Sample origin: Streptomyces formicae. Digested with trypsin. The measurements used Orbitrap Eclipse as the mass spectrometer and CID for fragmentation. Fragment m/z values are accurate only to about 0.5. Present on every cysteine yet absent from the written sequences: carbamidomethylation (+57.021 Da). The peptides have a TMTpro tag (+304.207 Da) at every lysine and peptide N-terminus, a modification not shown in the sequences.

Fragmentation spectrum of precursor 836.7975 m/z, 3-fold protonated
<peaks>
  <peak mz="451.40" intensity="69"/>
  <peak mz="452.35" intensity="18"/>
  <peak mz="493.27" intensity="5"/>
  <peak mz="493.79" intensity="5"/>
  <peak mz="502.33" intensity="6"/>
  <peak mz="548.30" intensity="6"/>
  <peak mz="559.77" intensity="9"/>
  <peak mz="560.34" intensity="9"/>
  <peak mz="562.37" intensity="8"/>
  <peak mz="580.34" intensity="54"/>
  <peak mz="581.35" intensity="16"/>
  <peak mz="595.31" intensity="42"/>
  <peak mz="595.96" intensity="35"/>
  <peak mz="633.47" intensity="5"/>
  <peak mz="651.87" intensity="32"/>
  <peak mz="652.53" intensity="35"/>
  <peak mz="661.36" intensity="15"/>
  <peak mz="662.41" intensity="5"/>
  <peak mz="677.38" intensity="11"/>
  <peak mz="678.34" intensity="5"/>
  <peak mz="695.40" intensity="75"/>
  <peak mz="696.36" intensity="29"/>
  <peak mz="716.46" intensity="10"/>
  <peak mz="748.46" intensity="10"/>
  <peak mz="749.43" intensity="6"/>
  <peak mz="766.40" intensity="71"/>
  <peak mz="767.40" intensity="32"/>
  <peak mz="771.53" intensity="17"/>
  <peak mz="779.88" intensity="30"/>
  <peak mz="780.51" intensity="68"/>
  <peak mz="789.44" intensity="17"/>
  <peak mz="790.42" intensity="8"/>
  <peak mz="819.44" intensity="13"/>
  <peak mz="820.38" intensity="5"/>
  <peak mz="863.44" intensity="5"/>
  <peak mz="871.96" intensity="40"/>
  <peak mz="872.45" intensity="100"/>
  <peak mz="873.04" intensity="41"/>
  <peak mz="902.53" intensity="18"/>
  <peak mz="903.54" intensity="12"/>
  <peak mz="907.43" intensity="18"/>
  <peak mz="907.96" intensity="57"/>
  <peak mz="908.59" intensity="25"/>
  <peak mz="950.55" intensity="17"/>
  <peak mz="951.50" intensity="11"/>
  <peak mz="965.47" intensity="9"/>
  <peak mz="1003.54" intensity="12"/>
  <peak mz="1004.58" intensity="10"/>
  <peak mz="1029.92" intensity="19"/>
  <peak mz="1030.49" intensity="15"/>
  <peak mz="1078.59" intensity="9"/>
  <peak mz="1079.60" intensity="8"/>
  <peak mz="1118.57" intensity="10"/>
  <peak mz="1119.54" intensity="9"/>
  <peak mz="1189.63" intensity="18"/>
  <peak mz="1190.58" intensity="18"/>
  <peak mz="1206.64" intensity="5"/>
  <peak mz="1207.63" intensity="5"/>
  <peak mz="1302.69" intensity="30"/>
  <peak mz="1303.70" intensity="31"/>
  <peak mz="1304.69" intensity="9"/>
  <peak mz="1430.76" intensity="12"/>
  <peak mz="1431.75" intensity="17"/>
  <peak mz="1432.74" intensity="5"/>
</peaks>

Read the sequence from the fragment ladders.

With m/z 836.7975 and charge 3+, the precursor has a neutral mass of 2507.371 Da.

The y series goes from the C-terminus, and its starting value is water plus a proton (19.018):
y1 451.40: +432.38 = K(+304.21)
y2 580.34: +128.94 = E
y3 695.40: +115.06 = D
y4 766.40: +71.00 = A
y6 950.55: +184.15 = a gap that fits A + L/I, or P + S (order open)
y7 1078.59: +128.04 = Q
y8 1206.64: +128.05 = Q
Subtract the last y ion from the whole peptide (MH+): 1301.74 = a gap that this step does not resolve

Start at 1.007 (a proton) and follow the b series from the N-terminus:
b? 548.30: +547.29 = a gap that fits D + Q, or E + N, or G + W, or R + S, after taking off the terminal +304.21 (order open)
b? 661.36: +113.06 = L/I
b? 789.44: +128.08 = Q
b? 902.53: +113.09 = L/I
b? 1003.54: +101.01 = T
b? 1118.57: +115.03 = D
b? 1189.63: +71.06 = A
b? 1302.69: +113.06 = L/I
b? 1430.76: +128.07 = Q

Result: [547.29]LQLTDALQQ[184.15]ADEK, incomplete where a mass is shown. L stands for leucine or isoleucine, which have the same mass.

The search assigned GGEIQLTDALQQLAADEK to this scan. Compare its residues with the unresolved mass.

Gap 547.29 -> [+304.2071]-GGE (547.293)
Gap 184.15 -> LA (184.121)
The peptide's calculated mass is 2507.373 Da.

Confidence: near certain
Matched peaks: 451.40 [y1+ +K]; 580.34 [y2+ +E]; 695.40 [y3+ +D]; 766.40 [y4+ +A]; 950.55 [y6+ +LA]; 1078.59 [y7+ +Q]; 1206.64 [y8+ +Q]; 548.30 [b3+ +GGE]; 661.36 [b4+ +I]; 789.44 [b5+ +Q]; 902.53 [b6+ +L]; 1003.54 [b7+ +T]; 502.33 [b7++]; 1118.57 [b8+ +D]; 559.77 [b8++]; 1189.63 [b9+ +A]; 595.31 [b9++]; 1302.69 [b10+ +L]; 651.87 [b10++]; 1430.76 [b11+ +Q]; 779.88 [b12++ +Q]; 872.45 [b14++ +LA]; 907.96 [b15++ +A]; 965.47 [b16++ +D]; 1029.92 [b17++ +E]; 562.37 [y2-H2O+]; 677.38 [y3-H2O+]; 748.46 [y4-H2O+]; 819.44 [y5-H2O+]; 633.47 [a4+]; 452.35 [y1+ isotope]; 581.35 [y2+ isotope]; 662.41 [b4+ isotope]; 696.36 [y3+ isotope]; 767.40 [y4+ isotope]; 790.42 [b5+ isotope]; 903.54 [b6+ isotope]; 951.50 [y6+ isotope]; 1079.60 [y7+ isotope]